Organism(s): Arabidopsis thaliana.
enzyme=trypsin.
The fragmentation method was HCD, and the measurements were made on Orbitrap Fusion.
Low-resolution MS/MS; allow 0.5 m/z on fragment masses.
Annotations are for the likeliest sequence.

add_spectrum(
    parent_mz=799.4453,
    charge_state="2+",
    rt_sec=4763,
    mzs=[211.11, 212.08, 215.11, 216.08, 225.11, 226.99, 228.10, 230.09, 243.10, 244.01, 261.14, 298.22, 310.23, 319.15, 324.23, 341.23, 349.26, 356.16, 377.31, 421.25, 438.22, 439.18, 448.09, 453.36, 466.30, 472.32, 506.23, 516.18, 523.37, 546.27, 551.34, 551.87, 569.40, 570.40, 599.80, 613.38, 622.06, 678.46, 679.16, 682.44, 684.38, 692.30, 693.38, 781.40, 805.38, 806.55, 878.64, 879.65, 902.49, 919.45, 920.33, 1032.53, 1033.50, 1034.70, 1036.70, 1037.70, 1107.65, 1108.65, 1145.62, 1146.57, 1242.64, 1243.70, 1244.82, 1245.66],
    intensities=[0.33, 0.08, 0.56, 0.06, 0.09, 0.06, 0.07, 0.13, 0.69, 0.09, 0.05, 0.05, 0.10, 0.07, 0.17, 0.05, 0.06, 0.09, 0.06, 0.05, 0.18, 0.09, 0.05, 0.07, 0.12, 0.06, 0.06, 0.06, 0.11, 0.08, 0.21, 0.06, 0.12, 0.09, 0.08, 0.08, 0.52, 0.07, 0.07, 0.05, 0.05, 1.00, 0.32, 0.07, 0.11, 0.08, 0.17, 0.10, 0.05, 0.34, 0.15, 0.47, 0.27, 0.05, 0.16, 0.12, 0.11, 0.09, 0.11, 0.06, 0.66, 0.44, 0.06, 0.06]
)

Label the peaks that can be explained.
215.11 = a2, 225.11 = b2-H2O, 243.10 = b2, 319.15 = y3, 356.16 = b3, 453.36 = b4, 466.30 = y4, 622.06 = y11 2+, 678.46 = y12 2+, 692.30 = y6, 693.38 = y6 iso1, 805.38 = y7, 902.49 = y8-NH3, 919.45 = y8, 920.33 = y8 iso1, 1032.53 = y9, 1033.50 = y9 iso1, 1145.62 = y10, 1146.57 = y10 iso1, 1242.64 = y11, 1243.70 = y11 iso1

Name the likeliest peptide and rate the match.
EIIPIINIPEFGDK [firm]

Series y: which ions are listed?
y3, y4, y6, y7, y8, y9, y10, y11 and y12.

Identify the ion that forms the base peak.
Identity of m/z 692.30: y6 - the last 6 residues (PEFGDK), charge 1+.

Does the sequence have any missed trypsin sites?
Missed cleavages: none.